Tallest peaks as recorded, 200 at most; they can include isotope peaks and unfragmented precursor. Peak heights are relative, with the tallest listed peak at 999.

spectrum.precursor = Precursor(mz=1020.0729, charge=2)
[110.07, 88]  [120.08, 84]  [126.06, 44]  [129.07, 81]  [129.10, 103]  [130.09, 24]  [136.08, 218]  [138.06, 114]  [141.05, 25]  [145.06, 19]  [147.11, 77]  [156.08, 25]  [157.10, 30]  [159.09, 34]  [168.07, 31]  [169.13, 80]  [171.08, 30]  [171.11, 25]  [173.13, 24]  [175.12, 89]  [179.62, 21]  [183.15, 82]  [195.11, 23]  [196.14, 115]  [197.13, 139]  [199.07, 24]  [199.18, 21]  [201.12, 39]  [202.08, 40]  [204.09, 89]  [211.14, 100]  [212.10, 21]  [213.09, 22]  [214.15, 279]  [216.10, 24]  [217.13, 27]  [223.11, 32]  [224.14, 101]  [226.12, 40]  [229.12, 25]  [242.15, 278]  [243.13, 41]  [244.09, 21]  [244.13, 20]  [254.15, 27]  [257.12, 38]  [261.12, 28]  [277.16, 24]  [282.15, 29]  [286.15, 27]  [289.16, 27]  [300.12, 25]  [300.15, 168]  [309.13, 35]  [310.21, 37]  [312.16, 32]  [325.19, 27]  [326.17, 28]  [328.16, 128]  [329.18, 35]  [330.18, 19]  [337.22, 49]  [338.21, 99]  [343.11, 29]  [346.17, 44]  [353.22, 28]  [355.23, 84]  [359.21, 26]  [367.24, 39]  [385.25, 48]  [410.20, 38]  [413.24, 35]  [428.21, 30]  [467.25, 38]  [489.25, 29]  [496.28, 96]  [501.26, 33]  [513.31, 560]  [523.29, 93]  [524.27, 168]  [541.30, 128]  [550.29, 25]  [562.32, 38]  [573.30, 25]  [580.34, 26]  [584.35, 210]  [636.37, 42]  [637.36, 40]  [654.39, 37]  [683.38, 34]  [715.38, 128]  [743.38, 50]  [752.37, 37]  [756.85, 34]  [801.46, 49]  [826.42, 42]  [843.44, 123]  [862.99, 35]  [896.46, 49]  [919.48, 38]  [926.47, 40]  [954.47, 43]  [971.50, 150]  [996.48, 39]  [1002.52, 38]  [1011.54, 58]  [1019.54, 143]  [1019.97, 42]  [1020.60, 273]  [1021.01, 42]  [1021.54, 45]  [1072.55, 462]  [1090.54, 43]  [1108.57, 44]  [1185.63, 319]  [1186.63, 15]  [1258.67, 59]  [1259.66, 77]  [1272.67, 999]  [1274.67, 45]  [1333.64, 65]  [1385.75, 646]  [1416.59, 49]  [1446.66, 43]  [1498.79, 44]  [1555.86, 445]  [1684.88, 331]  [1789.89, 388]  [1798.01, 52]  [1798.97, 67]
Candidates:
1) QIIEGLLSLTQQMAPLRQ	confident, 99%
Elemental formula: C89H155N25O27S
Bonds covered: 13 of 17
From protein: Krueppel homolog 2 (725957, A0A7M7GX76)
Location: 235-252
Precursor neutral mass: 2038.131 Da
Residues whose order the peaks leave open: Q1-I2, P15-Q18
Labelled peaks: 129.07 [y1-H2O]; 171.11 [internal GL]; 173.13 [internal LS-CO]; 183.15 [internal PL-CO]; 201.12 [internal LS]; 211.14 [internal PL]; 214.15 [a2]; 224.14 [b2-H2O]; 242.15 [b2]; 243.13 [internal IE]; 257.12 [internal QQ]; 282.15 [internal IEG-H2O]; 286.15 [y2-NH3]; 300.15 [internal IEG]; 337.22 [b3-H2O]; 338.21 [b3-NH3]; 355.23 [b3]; 367.24 [internal PLR]; 413.24 [internal IIEG]; 467.25 [b4-NH3]; 496.28 [y4-NH3]; 513.31 [y4]; 523.29 [b5-H2O]; 524.27 [b5-NH3]; 541.30 [b5]; 584.35 [y5]; 636.37 [b6-H2O]; 637.36 [b6-NH3]; 654.39 [b6]; 715.38 [y6]; 826.42 [y7-NH3]; 843.44 [y7]; 954.47 [y8-NH3]; 971.50 [y8]; 1011.54 [precursor-NH3++]; 1072.55 [y9]; 1185.63 [y10]; 1186.63 [y10 iso1]; 1272.67 [y11]; 1385.75 [y12]; 1555.86 [y14]; 1684.88 [y15]; 1798.01 [y16]

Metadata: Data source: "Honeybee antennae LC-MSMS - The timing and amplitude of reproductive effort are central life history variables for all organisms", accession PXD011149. Sample species: Apis mellifera. The study asks why honey bees selected for royal jelly production raise far more queens, focusing on sensory differences in nurse bees. Antennal proteomes of nurse bees from unselected Italian bees and royal jelly bees (3 colonies each) were compared by label-free quantification. Enzymatic digestion was performed using trypsin. Acquisition was done on Q Exactive.